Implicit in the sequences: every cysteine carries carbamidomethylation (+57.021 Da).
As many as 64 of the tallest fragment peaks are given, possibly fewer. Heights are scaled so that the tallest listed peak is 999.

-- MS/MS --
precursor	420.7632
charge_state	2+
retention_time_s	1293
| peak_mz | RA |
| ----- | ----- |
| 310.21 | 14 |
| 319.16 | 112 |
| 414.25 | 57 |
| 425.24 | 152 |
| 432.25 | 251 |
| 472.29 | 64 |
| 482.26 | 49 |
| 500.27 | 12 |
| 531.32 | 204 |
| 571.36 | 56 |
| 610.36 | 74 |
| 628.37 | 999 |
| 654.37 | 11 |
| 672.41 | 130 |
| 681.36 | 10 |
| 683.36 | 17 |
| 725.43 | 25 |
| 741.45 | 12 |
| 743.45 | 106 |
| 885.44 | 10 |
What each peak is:
b3: 310.21
y3: 319.16
int(PVLN[+0.9840]): 425.24
y4: 432.25
int(PVLN[+0.9840]G): 482.26
y5: 531.32
y6: 628.37
y7: 741.45
Best candidate: VLPVLN[+0.9840]GK [0.95]
Elemental formula: C39H69N9O11; Monoisotopic mass: 839.5117 Da; Error: +0.2 ppm; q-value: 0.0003; Residues the ladder does not order: N6-K8

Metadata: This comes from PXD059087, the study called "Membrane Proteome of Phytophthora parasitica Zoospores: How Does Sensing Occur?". Sample organism: Phytophthora nicotianae. Sample details: material: zoospore cell body membrane fraction; time: zoospore stage; medium: V8 liquid medium, then 2% water agar for 7 days, zoospores released in water; extract: membrane-enriched (Mem-PER), SDS-PAGE gel band in-gel tryptic digest. Proteolytic enzyme: trypsin. MS used: timsTOF Pro.